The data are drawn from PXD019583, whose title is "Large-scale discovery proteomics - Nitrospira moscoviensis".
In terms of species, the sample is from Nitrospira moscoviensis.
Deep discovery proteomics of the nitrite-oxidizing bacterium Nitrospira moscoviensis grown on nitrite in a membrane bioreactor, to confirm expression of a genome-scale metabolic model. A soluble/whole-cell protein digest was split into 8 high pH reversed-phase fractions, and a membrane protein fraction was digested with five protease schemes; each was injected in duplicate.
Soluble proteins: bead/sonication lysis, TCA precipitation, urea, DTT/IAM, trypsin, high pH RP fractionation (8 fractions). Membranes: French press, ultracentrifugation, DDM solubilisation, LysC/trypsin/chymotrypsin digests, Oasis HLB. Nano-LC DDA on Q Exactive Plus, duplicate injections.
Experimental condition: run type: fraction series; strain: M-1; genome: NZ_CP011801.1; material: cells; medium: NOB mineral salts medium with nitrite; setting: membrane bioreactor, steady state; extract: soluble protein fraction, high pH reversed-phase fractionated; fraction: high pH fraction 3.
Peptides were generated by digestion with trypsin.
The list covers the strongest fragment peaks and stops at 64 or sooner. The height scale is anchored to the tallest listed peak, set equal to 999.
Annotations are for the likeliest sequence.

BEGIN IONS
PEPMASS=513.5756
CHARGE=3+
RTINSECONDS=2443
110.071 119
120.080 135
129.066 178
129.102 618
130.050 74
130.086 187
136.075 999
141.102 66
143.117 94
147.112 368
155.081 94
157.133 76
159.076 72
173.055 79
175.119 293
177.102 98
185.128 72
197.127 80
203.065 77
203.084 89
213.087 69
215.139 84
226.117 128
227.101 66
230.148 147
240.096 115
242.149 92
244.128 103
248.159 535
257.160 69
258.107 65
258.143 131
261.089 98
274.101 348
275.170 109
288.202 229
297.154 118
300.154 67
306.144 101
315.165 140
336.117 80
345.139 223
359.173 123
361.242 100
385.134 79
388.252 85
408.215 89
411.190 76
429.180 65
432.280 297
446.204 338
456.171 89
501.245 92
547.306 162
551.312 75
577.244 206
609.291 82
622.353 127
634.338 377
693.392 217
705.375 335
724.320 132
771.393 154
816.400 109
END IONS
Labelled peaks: y1 +K at 147.112, y2 +T at 248.159, y3 +I at 361.242, y4 +A at 432.280, y5 +D at 547.306, y6 +S at 634.338, y7 +A at 705.375, b2 +DK at 244.128, b3 +A at 315.165, b4 +M at 446.204, b5 +M at 577.244, y1-H2O at 129.102, y1-NH3 at 130.086, y2-H2O at 230.148, y8-NH3 at 816.400, y8-H2O 2+ at 408.215, b2-H2O at 226.117, b2-NH3 at 227.101, b3-H2O at 297.154, b4-NH3 at 429.180, int(ASD) at 274.101, int(DAI) at 300.154, int(ASDA) at 345.139
Proposed peptide: DKAMMEQASDAITK
Assignment confidence: confident, 99%
Modified residues: none
Elemental formula: C62H107N17O24S2
Calculated monoisotopic mass: 1537.7116 Da
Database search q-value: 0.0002
From protein: histidine kinase (NITMOv2_0569, A0A0K2G7U8)
Protein's organism: Nitrospira moscoviensis
Measured neutral mass: 1537.705 Da